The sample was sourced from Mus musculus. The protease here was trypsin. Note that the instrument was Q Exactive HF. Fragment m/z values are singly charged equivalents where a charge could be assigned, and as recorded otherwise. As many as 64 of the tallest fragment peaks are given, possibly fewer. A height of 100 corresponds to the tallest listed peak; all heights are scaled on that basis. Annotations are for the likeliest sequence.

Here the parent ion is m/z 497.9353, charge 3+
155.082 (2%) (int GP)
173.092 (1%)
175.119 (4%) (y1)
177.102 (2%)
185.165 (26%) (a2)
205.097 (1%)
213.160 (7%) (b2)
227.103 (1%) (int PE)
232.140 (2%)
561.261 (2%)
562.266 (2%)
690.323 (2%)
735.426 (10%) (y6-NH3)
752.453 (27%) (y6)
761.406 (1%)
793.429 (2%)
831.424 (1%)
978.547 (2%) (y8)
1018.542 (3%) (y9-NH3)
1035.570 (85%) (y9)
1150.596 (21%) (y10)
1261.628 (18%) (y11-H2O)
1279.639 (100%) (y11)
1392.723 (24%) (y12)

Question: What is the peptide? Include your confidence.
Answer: VIEDGPEPRPNLR
Confidence in the match: 0.99

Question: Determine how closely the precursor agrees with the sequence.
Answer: The error is 0.0 ppm, given a calculated m/z of 497.9353.